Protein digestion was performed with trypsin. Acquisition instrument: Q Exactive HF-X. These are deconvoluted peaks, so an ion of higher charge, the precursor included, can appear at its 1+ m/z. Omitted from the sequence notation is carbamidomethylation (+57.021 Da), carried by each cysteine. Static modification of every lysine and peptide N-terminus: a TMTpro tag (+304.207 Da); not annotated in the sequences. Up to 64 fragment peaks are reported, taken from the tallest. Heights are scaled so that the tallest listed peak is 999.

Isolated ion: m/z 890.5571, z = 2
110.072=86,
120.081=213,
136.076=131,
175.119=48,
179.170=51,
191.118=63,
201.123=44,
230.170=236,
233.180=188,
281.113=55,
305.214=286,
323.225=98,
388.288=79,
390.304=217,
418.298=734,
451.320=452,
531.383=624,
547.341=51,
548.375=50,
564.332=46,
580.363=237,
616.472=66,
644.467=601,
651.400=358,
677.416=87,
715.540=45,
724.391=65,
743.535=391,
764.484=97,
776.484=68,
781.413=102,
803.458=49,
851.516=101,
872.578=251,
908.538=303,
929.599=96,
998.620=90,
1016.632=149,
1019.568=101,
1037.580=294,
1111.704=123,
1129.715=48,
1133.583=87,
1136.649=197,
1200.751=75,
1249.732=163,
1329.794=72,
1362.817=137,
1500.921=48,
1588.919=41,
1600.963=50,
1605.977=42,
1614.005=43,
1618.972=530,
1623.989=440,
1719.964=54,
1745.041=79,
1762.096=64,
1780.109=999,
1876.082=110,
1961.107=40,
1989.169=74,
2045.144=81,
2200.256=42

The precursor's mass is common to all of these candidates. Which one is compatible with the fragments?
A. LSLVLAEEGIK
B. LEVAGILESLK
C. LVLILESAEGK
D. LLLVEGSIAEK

Option D: LLLVEGSIAEK.

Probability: 99%
Fragment ions: y1+ at 451.320, y2+ at 580.363, y3+ at 651.400, y4+ at 764.484, y5+ at 851.516, y6+ at 908.538, y7+ at 1037.580, y8+ at 1136.649, y9+ at 1249.732, y10+ at 1362.817, b1+ at 418.298, b2+ at 531.383, b3+ at 644.467, b4+ at 743.535, b5+ at 872.578, b6+ at 929.599, b7+ at 1016.632, b8+ at 1129.715, b9+ at 1200.751, b10+ at 1329.794, y7-H2O+ at 1019.568, b7-H2O+ at 998.620, b8-H2O+ at 1111.704, a1+ at 390.304, a3+ at 616.472, a4+ at 715.540, parent+ at 1780.109, internal-SI at 201.123, whole tag at 305.214